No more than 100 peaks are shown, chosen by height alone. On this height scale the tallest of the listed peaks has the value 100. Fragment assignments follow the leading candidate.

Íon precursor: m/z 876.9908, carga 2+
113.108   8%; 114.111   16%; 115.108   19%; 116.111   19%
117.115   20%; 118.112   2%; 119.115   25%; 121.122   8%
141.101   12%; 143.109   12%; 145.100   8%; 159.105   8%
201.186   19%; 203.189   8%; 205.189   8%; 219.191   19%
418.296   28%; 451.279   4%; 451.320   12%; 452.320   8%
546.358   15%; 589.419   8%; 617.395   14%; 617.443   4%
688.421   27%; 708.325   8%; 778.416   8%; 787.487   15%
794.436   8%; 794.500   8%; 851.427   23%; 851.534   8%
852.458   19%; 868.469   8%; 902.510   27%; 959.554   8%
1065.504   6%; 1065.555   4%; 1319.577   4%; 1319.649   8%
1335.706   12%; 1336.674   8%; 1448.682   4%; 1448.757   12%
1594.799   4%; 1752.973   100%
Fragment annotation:
| m/z | ion |
|---|---|
| 451.320 | y1+ +K[iTRAQ8plex] |
| 794.436 | y4+ +PMD |
| 1065.555 | y7+ +VDG |
| 1335.706 | y10+ +QAA |
| 418.296 | b1+ +[iTRAQ8plex]-L |
| 546.358 | b2+ +Q |
| 617.395 | b3+ +A |
| 688.421 | b4+ +A |
| 787.487 | b5+ +V |
| 902.510 | b6+ +D |
| 959.554 | b7+ +G |
| 868.469 | p-NH3++ |
| 1752.973 | p+ |
| 113.108 | tag reporter |
| 114.111 | tag reporter |
| 115.108 | tag reporter |
| 116.111 | tag reporter |
| 117.115 | tag reporter |
| 118.112 | tag reporter |
| 119.115 | tag reporter |
| 121.122 | tag reporter |
Candidates:
1. [iTRAQ8plex]-LQAAVDGPMDK[iTRAQ8plex], probability 0.99
Chemical formula: C62[13C]14H129N19[15N]2O23S
Calculated monoisotopic mass: 1751.9701 Da
Backbone bonds with an ion: 8 of 10
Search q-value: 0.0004
From protein: B-cell receptor-associated protein 31 (BCAP31, P51572)
Taxon: Homo sapiens
Neutral mass: 1751.967 Da

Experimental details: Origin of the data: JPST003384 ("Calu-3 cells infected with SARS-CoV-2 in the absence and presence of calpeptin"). The analysed material came from Homo sapiens. Conditions of this sample: strain: Calu-3; material: cells. Peptides were generated by digestion with trypsin. The data come from TripleTOF 5600.